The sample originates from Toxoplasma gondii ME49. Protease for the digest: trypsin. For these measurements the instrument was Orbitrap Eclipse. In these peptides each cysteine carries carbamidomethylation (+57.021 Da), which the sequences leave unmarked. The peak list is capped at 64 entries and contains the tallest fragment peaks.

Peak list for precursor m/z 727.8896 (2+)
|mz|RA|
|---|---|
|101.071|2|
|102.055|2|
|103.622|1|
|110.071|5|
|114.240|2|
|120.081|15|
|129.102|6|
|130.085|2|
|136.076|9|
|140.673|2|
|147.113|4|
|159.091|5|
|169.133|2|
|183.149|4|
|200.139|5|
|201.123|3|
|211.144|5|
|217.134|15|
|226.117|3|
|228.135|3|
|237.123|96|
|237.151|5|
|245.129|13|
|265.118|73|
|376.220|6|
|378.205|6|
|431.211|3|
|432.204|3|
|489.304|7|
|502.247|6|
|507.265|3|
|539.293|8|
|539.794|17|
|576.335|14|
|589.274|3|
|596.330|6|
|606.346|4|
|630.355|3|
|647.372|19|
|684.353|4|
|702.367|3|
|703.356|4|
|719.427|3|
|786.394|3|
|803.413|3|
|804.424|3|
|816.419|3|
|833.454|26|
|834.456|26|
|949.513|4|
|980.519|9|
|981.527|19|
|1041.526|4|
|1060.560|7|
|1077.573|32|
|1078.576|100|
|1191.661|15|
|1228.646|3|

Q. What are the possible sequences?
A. TYLPFWASLTQK
P(correct): 0.99

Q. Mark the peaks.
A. [(147.113, "y1"), (376.220, "y3"), (489.304, "y4"), (576.335, "y5"), (647.372, "y6"), (833.454, "y7"), (980.519, "y8"), (1077.573, "y9"), (539.293, "y9^2"), (265.118, "b2"), (378.205, "b3"), (129.102, "y1-H2O"), (130.085, "y1-NH3"), (816.419, "y7-NH3"), (237.123, "a2"), (183.149, "LP-CO internal"), (201.123, "SL internal"), (211.144, "LP internal"), (217.134, "PF-CO internal"), (245.129, "PF internal"), (431.211, "PFW internal"), (502.247, "PFWA internal"), (589.274, "PFWAS internal"), (101.071, "Imm-Q"), (120.081, "Imm-F"), (136.076, "Imm-Y"), (159.091, "Imm-W"), (834.456, "y7+i")]

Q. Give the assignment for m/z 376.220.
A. m/z 376.220: y3, the last 3 residues (TQK), charge 1+.